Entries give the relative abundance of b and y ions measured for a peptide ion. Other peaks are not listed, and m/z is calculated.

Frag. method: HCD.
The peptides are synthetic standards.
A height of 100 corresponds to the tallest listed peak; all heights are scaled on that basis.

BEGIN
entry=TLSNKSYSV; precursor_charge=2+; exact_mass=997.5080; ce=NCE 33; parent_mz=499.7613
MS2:
118.086  22 (y1)
205.118  36 (y2)
215.139  52 (b2)
302.171  4 (b3)
368.182  2 (y3)
416.214  2 (b4)
449.237  1 (y8++)
583.309  20 (y5)
631.341  7 (b6)
697.352  13 (y6)
784.384  100 (y7)
794.404  7 (b7)
881.436  5 (b8)
897.468  5 (y8)
END

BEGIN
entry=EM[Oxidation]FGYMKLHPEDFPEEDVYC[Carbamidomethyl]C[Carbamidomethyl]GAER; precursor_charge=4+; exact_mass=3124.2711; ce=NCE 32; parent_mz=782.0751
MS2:
175.119  17 (y1)
277.085  10 (b2)
376.644  14 (y6++)
424.154  4 (b3)
432.220  26 (y4)
458.176  11 (y7++)
592.251  60 (y5)
747.823  11 (b12++)
752.281  97 (y6)
821.357  21 (b13++)
915.345  100 (y7)
934.405  11 (b15++)
998.926  4 (b16++)
1014.413  8 (y8)
1016.458  6 (b8)
1056.440  38 (b17++)
1105.974  5 (b18++)
1129.440  6 (y9)
1153.517  12 (b9)
1641.708  9 (b13)
END

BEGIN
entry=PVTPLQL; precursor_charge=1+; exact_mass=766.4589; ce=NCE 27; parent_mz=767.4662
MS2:
197.128  4 (b2)
260.160  16 (y2)
298.176  13 (b3)
373.245  3 (y3)
395.229  5 (b4)
470.297  100 (y4)
508.313  11 (b5)
571.345  34 (y5)
636.372  33 (b6)
END

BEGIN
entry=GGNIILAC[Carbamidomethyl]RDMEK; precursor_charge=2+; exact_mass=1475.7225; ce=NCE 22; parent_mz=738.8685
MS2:
147.113  36 (y1)
229.093  34 (b3)
276.155  9 (y2)
342.177  61 (b4)
407.196  38 (y3)
455.261  31 (b5)
511.742  6 (y8++)
568.284  25 (y9++)
678.324  6 (y5)
681.847  10 (y11++)
710.358  8 (y12++)
838.355  31 (y6)
909.392  62 (y7)
1022.476  100 (y8)
1070.541  30 (b10)
1135.560  46 (y9)
1201.582  19 (b11)
1330.624  40 (b12)
END

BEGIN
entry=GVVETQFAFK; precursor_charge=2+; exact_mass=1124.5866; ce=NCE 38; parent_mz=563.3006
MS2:
147.113  43 (y1)
157.097  85 (b2)
256.166  22 (b3)
294.181  73 (y2)
365.218  69 (y3)
385.208  2 (b4)
486.256  2 (b5)
512.287  79 (y4)
640.345  20 (y5)
741.393  100 (y6)
870.436  75 (y7)
969.504  35 (y8)
END

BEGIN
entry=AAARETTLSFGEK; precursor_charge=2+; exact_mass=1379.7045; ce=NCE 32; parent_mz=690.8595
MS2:
143.081  10 (b2)
147.113  90 (y1)
276.155  21 (y2)
333.177  100 (y3)
370.220  19 (b4)
451.241  6 (b9++)
480.245  51 (y4)
499.262  6 (b5)
567.277  55 (y5)
600.310  15 (b6)
655.341  22 (y12++)
680.361  8 (y6)
701.358  21 (b7)
781.409  7 (y7)
814.442  65 (b8)
901.474  93 (b9)
1011.499  10 (y9)
1048.542  50 (b10)
1105.564  85 (b11)
1234.606  90 (b12)
END

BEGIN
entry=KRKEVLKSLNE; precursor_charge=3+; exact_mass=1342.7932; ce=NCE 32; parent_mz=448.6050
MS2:
148.060  100 (y1)
262.103  16 (y2)
271.674  8 (b4++)
285.203  8 (b2)
321.208  25 (b5++)
377.750  20 (b6++)
441.798  35 (b7++)
485.314  33 (b8++)
541.856  72 (b9++)
598.877  52 (b10++)
641.409  9 (b5)
703.398  13 (y6)
754.493  25 (b6)
882.588  7 (b7)
END

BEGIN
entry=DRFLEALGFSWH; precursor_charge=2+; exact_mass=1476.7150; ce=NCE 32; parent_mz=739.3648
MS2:
156.077  100 (y1)
272.135  3 (b2)
342.156  19 (y2)
429.188  12 (y3)
451.740  1 (b8++)
532.288  2 (b4)
568.790  2 (b10++)
576.257  3 (y4)
633.278  8 (y5)
661.330  9 (b5)
681.851  13 (y11++)
732.367  7 (b6)
746.362  3 (y6)
845.452  11 (b7)
902.473  11 (b8)
946.442  2 (y8)
1049.542  11 (b9)
1136.573  22 (b10)
1206.594  2 (y10)
1322.653  19 (b11)
END

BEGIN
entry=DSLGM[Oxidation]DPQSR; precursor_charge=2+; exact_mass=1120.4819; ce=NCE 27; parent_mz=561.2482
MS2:
175.119  4 (y1)
203.066  15 (b2)
262.151  8 (y2)
316.150  6 (b3)
373.172  11 (b4)
375.166  6 (y6++)
390.210  2 (y3)
403.677  10 (y7++)
460.219  56 (y8++)
487.262  58 (y4)
503.735  5 (y9++)
602.289  33 (y5)
635.234  6 (b6)
749.325  21 (y6)
806.346  100 (y7)
860.345  1 (b8)
919.430  8 (y8)
END

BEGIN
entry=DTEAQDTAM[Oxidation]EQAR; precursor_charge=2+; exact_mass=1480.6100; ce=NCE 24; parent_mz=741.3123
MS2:
175.119  11 (y1)
217.082  18 (b2)
246.156  14 (y2)
346.124  38 (b3)
374.215  9 (y3)
417.162  42 (b4)
503.257  18 (y4)
533.235  16 (y9++)
545.220  18 (b5)
568.754  15 (y10++)
633.275  19 (y11++)
650.293  26 (y5)
660.247  12 (b6)
721.330  38 (y6)
761.295  10 (b7)
822.377  39 (y7)
832.332  4 (b8)
937.404  100 (y8)
979.367  4 (b9)
1065.463  67 (y9)
1136.500  37 (y10)
1236.469  4 (b11)
1265.543  6 (y11)
1307.506  4 (b12)
END